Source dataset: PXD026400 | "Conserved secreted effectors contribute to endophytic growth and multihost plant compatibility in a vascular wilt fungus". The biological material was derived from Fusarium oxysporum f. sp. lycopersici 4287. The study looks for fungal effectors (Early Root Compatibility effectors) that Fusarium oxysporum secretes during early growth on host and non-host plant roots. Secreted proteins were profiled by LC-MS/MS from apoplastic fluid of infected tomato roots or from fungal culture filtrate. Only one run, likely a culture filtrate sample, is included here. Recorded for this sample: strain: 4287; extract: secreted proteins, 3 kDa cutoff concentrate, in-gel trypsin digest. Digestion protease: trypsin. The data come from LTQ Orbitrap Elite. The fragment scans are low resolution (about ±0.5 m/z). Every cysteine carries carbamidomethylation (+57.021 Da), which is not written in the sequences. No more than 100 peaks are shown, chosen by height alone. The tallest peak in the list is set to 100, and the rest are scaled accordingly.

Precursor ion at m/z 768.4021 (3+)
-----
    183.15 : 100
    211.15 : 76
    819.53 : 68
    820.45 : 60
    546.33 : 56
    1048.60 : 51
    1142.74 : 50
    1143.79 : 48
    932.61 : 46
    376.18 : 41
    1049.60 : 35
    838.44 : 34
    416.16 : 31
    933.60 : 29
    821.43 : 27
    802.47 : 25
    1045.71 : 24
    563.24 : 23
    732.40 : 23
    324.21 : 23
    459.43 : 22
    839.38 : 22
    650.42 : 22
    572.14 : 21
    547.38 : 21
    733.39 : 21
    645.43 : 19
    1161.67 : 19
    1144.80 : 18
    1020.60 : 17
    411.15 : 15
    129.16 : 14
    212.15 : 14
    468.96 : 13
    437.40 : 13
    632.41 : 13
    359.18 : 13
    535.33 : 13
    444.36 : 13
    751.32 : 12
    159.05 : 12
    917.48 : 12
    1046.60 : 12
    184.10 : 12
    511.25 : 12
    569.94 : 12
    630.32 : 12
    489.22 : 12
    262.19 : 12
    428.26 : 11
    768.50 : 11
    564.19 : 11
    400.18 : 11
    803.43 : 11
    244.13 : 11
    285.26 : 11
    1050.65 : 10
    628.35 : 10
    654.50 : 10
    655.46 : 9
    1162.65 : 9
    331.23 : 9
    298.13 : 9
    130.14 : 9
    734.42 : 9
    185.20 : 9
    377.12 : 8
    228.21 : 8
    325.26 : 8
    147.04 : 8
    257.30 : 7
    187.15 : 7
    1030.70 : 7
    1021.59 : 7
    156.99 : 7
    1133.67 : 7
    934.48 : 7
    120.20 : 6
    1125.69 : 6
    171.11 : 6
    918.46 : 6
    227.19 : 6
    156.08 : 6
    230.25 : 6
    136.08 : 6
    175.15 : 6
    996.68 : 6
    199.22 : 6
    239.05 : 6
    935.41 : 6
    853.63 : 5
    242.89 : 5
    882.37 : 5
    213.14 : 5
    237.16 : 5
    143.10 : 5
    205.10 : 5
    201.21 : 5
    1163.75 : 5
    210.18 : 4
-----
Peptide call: YDHFSTSPIIPLISSVGINDK
Est. probability: 0.99
Alternatives: none found
Modified residues: none; Precursor mass error: -0.0 ppm; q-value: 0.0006; Protein: WSC domain-containing protein (FOXG_13095, A0A0J9WSF2); Position in protein: 393-413; Organism: Fusarium oxysporum; Order taken from the database: Y1-H3, P8-I9, D20-K21
Identified fragments: 819.53 y8, 546.33 y5, 1048.60 b9, 1142.74 y11, 932.61 y9, 376.18 y3, 1049.60 b9 iso1, 838.44 b7, 416.16 b3, 933.60 y9 iso1, 802.47 y8-17, 1045.71 y10, 563.24 b4, 732.40 y7, 839.38 b7 iso1, 650.42 b5, 572.14 y11^2, 547.38 y5 iso1, 645.43 y6, 1161.67 b10, 1020.60 a9, 129.16 y1-18, 632.41 b5-18, 535.33 a4, 751.32 b6, 917.48 b8-18, 1046.60 y10 iso1, 489.22 y4, 262.19 y2, 564.19 b4 iso1, 803.43 y8-17 iso1, 628.35 y12^2 or y6-17, 1162.65 b10 iso1, 377.12 y3 iso1, 120.20 immonium F, 1125.69 y11-17, 918.46 b8-18 iso1